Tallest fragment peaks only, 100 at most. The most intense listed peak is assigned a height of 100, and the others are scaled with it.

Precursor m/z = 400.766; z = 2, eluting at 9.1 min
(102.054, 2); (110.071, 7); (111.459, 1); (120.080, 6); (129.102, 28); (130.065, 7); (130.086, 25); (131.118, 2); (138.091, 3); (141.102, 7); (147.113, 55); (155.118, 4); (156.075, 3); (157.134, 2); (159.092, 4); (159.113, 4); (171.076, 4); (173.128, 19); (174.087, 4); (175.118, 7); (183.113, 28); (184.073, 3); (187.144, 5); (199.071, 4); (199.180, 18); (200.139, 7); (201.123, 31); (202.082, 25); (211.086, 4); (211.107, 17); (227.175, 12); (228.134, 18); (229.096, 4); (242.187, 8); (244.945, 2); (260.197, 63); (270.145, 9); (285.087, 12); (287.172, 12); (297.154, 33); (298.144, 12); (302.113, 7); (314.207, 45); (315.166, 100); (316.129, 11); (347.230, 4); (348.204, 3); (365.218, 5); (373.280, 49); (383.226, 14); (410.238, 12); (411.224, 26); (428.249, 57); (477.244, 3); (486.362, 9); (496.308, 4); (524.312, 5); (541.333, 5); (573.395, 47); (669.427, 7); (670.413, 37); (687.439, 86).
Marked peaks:
m/z 147.113: y1 +K
m/z 260.197: y2 +I
m/z 373.280: y3 +I
m/z 486.362: y4 +I
m/z 573.395: y5 +S
m/z 687.439: y6 +N
m/z 228.134: b2 +LN
m/z 315.166: b3 +S
m/z 428.249: b4 +I
m/z 541.333: b5 +I
m/z 129.102: y1-18
m/z 130.086: y1-17
m/z 242.187: y2-18
m/z 669.427: y6-18
m/z 670.413: y6-17
m/z 211.107: b2-17
m/z 297.154: b3-18
m/z 410.238: b4-18
m/z 411.224: b4-17
m/z 524.312: b5-17
m/z 200.139: a2
m/z 287.172: a3
m/z 173.128: int(SI-28)
m/z 174.087: int(NS-28)
m/z 183.113: int(SI-18)
m/z 184.073: int(NS-18)
m/z 199.180: int(II-28)
m/z 201.123: int(SI)
m/z 202.082: int(NS)
m/z 227.175: int(II)
m/z 314.207: int(SII)
Possible identities:
- LNSIIIK (prob. 80%)
- LNSLIIK (prob. 20%)

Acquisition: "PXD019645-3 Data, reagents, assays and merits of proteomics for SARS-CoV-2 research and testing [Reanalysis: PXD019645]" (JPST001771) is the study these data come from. Sample conditions: material: cells. Cleavage enzyme: trypsin. Mass spectrometer used: Orbitrap Fusion Lumos.